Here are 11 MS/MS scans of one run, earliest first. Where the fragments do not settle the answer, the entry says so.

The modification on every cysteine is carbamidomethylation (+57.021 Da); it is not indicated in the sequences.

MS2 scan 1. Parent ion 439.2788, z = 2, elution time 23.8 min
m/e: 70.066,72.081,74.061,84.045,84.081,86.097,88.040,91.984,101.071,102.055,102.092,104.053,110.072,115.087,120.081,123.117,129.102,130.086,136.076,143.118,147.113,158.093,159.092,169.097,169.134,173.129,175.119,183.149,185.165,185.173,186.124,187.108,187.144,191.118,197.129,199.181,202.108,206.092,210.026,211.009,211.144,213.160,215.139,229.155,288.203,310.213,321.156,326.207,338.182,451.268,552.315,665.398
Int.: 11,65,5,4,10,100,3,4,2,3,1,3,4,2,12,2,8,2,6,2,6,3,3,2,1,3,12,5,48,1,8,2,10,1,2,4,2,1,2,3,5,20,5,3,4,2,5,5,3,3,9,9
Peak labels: imm(V) = 72.081 | imm(T) = 74.061 | imm(L/I) = 86.097 | imm(Y) = 136.076 | y1-NH3 = 158.093 | y1 = 175.119 | a2 = 185.165 | internal-LT-CO = 187.144 | internal-LT-H2O = 197.129 | b2 = 213.160 | internal-LT = 215.139 | y2-NH3 = 321.156 | y2 = 338.182 | y3 = 451.268 | y4 = 552.315 | y5 = 665.398
Rank 1: VLLTIYR - 75%

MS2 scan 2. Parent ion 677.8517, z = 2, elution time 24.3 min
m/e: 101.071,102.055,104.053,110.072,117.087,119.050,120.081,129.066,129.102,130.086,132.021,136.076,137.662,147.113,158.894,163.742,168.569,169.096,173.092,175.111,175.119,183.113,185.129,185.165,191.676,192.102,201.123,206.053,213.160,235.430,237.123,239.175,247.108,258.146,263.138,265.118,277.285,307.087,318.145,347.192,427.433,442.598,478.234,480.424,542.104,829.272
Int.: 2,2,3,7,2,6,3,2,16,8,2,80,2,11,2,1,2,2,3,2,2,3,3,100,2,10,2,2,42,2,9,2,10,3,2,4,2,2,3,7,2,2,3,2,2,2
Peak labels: imm(E) = 102.055 | imm(M) = 104.053 | y1-H2O = 129.102 | y1-NH3 = 130.086 | imm(Y) = 136.076 | y1 = 147.113 | internal-TA = 173.092 | internal-AL = 185.129 | a2 = 185.165 | b2 = 213.160 | internal-YT-CO = 237.123 | internal-YT-H2O = 247.108 | y2-H2O = 258.146 | internal-VY = 263.138 | internal-YT = 265.118 | y3 = 347.192 | y4 = 478.234
Rank 1: IVYTALDTMAEK - 40%

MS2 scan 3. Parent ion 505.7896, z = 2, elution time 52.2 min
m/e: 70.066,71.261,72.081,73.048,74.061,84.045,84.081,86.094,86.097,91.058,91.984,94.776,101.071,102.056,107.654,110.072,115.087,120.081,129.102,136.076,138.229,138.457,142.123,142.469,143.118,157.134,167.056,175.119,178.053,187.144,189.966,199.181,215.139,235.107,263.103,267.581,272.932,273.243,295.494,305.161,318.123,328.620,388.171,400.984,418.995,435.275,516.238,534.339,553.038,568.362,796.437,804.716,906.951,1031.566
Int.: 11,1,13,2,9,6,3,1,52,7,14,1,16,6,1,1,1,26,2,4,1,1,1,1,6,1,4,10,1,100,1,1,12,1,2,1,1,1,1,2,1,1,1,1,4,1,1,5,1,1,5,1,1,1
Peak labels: imm(V) = 72.081 | a1 = 74.061 | imm(L/I) = 86.097 | imm(F) = 120.081 | y1 = 175.119 | a2 = 187.144 | b2 = 215.139 | internal-FD-CO = 235.107 | internal-FD = 263.103 | y2-NH3 = 305.161 | y3 = 435.275 | y4 = 534.339 | y6 = 796.437
Rank 1: TLFDVLFR - 45%

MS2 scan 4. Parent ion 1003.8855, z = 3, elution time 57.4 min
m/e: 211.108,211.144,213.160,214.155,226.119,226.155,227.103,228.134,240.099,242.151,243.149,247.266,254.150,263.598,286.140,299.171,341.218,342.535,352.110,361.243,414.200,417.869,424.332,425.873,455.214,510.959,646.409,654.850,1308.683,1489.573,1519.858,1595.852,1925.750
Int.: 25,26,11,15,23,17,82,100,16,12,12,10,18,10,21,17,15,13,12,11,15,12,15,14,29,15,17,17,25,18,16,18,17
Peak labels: b2-NH3 = 211.108 | internal-PAG = 226.119 | b2 = 228.134 | internal-AGI = 242.151 | internal-IDG = 286.140 | b3 = 299.171 | internal-LVQ = 341.218 | b4 = 414.200 | internal-DPEI = 455.214 | y12(2+) = 654.850 | y12 = 1308.683
Rank 1: LNADPEIDGILVQLPLPAGIDTTHVLER - 60%

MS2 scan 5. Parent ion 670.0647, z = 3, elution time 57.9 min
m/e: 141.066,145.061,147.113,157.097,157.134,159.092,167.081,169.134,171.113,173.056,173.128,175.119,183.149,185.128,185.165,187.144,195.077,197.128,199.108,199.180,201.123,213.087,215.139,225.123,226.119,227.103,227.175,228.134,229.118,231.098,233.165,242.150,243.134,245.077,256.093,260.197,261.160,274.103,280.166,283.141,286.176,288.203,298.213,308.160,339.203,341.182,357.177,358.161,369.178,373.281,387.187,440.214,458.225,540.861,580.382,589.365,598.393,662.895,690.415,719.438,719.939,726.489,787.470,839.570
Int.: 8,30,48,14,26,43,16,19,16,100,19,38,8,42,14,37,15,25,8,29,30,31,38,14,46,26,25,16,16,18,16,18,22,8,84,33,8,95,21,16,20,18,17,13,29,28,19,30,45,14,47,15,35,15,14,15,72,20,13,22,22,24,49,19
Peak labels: y1 = 147.113 | y3(2+) = 187.144 | b2-H2O = 213.087 | b2 = 231.098 | y2 = 260.197 | y3 = 373.281 | y5 = 598.393 | y6 = 726.489 | y7 = 839.570
Rank 1: ETLALLEDRQLKPQIIK - 70%

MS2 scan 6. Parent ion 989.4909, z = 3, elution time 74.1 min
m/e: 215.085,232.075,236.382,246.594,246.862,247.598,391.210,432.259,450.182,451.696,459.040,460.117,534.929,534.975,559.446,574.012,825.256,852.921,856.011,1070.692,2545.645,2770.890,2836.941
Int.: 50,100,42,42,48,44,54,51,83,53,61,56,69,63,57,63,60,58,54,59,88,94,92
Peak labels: no ion series assigned
Rank 1: no peptide assigned

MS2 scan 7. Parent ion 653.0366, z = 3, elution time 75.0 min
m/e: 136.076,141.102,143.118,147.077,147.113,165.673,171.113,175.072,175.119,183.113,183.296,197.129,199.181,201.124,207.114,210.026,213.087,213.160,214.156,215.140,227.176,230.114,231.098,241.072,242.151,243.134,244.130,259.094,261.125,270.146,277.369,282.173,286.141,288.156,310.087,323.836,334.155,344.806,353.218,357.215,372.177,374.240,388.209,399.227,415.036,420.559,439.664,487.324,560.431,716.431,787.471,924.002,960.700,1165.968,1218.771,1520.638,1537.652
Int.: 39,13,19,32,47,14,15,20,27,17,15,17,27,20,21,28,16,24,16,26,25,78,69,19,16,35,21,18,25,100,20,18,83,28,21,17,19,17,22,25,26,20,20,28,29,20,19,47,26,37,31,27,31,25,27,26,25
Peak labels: a2 = 147.077 | y1 = 147.113 | b2 = 175.072 | b3-H2O = 270.146 | internal-LDG = 286.141 | b3 = 288.156 | y3-NH3 = 357.215 | internal-IEE = 372.177 | y3 = 374.240 | internal-ILDG = 399.227 | y4 = 487.324 | y6 = 716.431 | y7 = 787.471
Rank 1: SSILDGLIEELATQIQVK - 90%
Theoretical neutral mass: 1956.0779 Da
Precursor mass error: +5.1 ppm
Residues whose order the peaks leave open: L4-L11, T13-Q14, Q16-V17

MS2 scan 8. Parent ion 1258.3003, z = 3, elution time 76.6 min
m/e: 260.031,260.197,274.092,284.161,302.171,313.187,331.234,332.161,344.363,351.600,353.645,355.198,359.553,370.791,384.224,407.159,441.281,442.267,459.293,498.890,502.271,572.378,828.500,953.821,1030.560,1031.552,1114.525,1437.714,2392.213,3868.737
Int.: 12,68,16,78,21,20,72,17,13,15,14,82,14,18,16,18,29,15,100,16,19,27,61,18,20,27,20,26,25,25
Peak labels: y2 = 260.197 | b3-H2O = 284.161 | b3 = 302.171 | internal-QAL = 313.187 | y3 = 331.234 | b4-H2O = 355.198 | internal-ALQA = 384.224 | internal-NEY = 407.159 | y4-H2O = 441.281 | y4-NH3 = 442.267 | y4 = 459.293 | b5-H2O = 502.271 | y5 = 572.378 | y8 = 828.500 | y10 = 1030.560
Rank 1: SLTAFGGYDAVTHALEAYVSVLANEYSDGQALQALK - 60%

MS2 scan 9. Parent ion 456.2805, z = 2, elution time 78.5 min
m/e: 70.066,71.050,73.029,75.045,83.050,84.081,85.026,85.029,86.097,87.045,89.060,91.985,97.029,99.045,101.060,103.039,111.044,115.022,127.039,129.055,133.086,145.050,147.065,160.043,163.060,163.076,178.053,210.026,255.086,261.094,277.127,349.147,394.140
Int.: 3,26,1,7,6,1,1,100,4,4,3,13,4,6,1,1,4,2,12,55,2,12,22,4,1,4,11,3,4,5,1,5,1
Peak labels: no ion series assigned
Rank 1: no peptide assigned

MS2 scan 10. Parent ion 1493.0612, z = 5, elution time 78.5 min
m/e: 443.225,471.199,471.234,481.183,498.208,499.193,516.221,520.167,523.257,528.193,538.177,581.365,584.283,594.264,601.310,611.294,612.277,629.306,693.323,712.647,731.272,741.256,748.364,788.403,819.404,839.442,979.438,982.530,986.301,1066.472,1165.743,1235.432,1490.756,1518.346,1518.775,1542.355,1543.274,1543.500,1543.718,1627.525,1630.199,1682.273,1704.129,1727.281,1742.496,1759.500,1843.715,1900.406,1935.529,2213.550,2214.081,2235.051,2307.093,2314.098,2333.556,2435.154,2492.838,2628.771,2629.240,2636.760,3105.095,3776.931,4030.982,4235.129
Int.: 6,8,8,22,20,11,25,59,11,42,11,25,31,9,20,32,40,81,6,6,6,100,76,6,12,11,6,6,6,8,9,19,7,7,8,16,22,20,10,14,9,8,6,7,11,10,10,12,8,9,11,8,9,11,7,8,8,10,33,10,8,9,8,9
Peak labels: no ion series assigned
Rank 1: no peptide assigned

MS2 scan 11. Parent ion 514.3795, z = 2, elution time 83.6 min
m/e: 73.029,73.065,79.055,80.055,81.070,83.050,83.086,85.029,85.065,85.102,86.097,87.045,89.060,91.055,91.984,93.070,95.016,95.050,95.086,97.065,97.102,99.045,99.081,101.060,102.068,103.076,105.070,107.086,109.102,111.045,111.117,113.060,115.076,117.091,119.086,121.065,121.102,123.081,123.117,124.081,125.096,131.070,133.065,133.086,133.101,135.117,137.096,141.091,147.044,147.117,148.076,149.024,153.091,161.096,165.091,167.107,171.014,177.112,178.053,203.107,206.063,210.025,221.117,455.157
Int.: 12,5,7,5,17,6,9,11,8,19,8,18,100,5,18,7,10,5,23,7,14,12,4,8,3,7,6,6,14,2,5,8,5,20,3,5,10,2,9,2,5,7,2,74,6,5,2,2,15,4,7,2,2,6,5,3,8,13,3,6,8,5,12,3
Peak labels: no ion series assigned
Rank 1: unassigned

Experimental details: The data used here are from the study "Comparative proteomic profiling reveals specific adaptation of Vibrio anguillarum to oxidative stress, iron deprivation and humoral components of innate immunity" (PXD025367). Biological source: Vibrio anguillarum. Proteins were digested with trypsin. Instrument: Q Exactive; fragmentation: HCD.